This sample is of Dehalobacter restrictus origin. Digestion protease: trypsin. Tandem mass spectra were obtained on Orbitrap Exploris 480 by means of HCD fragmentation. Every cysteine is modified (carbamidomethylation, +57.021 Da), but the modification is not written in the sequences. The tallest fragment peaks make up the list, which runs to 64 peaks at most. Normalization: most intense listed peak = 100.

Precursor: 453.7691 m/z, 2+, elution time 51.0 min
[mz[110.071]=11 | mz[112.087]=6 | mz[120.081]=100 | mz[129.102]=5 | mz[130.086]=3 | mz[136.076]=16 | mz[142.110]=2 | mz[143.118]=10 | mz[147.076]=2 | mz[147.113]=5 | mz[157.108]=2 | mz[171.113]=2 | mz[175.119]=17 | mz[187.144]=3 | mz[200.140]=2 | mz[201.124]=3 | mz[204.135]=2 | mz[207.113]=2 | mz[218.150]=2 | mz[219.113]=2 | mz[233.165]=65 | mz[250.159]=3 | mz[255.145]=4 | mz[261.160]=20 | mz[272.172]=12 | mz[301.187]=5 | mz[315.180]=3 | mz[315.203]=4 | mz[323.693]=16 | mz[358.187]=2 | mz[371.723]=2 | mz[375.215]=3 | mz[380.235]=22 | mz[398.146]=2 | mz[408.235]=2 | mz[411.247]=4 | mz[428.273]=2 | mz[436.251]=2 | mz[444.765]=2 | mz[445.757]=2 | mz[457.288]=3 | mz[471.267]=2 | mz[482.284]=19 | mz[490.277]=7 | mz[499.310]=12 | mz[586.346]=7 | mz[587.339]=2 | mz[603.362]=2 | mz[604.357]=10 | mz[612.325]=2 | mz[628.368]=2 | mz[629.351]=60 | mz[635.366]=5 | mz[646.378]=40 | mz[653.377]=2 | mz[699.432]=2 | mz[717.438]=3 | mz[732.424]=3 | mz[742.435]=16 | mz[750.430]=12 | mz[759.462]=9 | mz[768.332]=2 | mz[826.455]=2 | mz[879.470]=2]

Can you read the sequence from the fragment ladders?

The neutral mass is 905.524 Da for the 2+ precursor at m/z 453.7691.

In the y series, reading runs from the C-terminus and begins at water plus a proton (19.018):
y1 175.119: +156.101 = R
y2 272.172: +97.053 = P
y3 428.273: +156.101 = R
y4 499.310: +71.037 = A
y5 646.378: +147.068 = F
y6 759.462: +113.084 = L/I
Mass difference, last y ion to MH+: 147.07 = F

b ions in order from the N-terminus, measured from a proton (1.007):
b2 261.160: +260.153 = a mass that would fit F + L/I
b? 635.366: +374.206 = an unread stretch
b? 732.424: +97.058 = P
Beyond the last b ion, up to the whole peptide (MH+, less water): 156.10 = R

Assigned peptide FLFARPR, theoretical mass 905.524 Da. The steps do not tell L from I, so the letters chosen there are not shown by the ladders.

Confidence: 0.99
Annotation: 175.119 y1, 272.172 y2, 428.273 y3, 499.310 y4, 250.159 y4++, 646.378 y5, 323.693 y5++, 759.462 y6, 380.235 y6++, 261.160 b2, 635.366 b5, 732.424 b6, 157.108 y1-H2O, 255.145 y2-NH3, 411.247 y3-NH3, 482.284 y4-NH3, 629.351 y5-NH3, 315.180 y5-NH3++, 742.435 y6-NH3, 371.723 y6-NH3++, 233.165 a2, 444.765 parent-H2O++, 219.113 internal FA, 375.215 internal FAR, 112.087 imm(R-NH3), 120.081 imm(F)